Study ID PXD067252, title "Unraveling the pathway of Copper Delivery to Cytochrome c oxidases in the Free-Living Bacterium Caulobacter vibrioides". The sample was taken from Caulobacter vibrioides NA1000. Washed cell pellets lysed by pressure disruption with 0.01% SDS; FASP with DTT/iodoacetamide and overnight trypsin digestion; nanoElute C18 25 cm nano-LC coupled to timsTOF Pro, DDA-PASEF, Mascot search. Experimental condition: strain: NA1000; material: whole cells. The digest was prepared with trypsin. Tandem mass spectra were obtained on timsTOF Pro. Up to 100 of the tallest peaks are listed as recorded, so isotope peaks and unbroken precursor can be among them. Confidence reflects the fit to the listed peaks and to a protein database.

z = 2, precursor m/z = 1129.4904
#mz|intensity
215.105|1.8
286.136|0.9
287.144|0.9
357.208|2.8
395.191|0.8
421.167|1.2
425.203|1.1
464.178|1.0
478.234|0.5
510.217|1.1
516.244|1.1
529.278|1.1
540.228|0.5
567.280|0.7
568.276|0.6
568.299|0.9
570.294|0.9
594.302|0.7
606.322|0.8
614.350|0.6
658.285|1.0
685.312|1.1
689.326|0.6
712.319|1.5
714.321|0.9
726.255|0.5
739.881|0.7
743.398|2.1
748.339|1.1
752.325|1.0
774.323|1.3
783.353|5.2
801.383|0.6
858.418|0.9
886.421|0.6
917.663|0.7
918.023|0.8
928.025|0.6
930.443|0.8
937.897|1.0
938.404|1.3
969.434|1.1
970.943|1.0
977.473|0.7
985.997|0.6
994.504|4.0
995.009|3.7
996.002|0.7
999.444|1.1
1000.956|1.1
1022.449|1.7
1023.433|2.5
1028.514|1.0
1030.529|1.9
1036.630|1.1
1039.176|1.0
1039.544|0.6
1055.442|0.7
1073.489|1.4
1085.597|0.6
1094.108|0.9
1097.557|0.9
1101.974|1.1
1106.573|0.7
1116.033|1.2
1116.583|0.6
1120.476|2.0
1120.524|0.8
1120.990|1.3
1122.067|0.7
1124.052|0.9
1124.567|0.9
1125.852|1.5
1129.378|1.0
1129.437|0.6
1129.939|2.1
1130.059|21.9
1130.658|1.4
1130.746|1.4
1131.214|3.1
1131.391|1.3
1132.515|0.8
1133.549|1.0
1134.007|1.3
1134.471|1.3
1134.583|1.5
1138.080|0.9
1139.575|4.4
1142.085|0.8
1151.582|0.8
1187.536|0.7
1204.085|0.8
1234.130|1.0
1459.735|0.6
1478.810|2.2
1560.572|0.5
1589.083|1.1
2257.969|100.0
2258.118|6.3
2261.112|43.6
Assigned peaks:
- 425.20: y3 +YDK
- 567.28: y5 +AA
- 801.38: y7 +SF
- 1022.45: y17^2
- 215.11: b2 +VD
- 286.14: b3 +A
- 752.33: b7
- 478.23: y4-H2O
- 783.35: y7-H2O
- 1187.54: y10-H2O
- 1120.48: precursor-H2O^2
- 2257.97: precursor
Interpretation: VDAVDDHWDQFESFAAYDK, probability 0.60
Measured neutral mass: 2256.966 Da